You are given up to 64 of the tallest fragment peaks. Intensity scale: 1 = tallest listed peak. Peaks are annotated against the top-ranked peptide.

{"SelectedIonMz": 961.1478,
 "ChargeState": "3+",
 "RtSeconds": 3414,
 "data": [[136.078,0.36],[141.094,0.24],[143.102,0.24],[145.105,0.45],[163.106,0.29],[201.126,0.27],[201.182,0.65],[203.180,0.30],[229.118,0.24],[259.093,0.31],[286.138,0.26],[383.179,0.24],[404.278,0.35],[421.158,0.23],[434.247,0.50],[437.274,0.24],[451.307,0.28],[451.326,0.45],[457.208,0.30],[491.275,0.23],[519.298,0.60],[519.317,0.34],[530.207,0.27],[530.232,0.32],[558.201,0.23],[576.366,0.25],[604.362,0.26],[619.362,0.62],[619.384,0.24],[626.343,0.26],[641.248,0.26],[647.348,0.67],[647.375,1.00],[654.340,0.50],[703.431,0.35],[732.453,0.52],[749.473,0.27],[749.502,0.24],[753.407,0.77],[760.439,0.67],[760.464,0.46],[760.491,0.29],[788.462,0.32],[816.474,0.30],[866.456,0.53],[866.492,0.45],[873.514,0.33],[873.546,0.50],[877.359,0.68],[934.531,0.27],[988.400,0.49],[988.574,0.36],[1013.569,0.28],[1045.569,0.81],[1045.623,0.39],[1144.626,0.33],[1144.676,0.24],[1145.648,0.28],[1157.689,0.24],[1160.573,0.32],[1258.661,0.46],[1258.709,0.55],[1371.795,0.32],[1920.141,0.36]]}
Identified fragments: {"y4+": 457.208, "y7+": 877.359, "b2+": 519.317, "b3+": 647.375, "b4+": 760.464, "b5+": 873.546, "b6+": 988.574, "b8+": 1144.676, "b9+": 1258.709, "b10+": 1371.795, "y8-H2O+": 988.400, "a3+": 619.384, "int PC(+57.02)Y": 421.158, "immonium Y": 136.078}
Possible peptides:
* (+304.21)-VDQIIDGVNIYDILEPC(+57.02)YHATE, probability 0.99
Elemental formula: C121[13C]7H197N30[15N]O42S | Monoisotopic mass: 2880.4158 Da | Explained intensity: 25% | Bonds covered: 10 of 21 | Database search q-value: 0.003 | Specificity: one end was not made by the enzyme | Residues whose order the peaks leave open: V1-D2, G7-V8, Y11-E15, P16-Y18, H19-E22

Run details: Organism: Arachis hypogaea. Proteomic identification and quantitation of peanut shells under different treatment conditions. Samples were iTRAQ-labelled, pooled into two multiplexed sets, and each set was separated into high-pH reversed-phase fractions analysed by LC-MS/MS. Proteins were subjected to digestion with trypsin. Instrument for these spectra: TripleTOF 5600.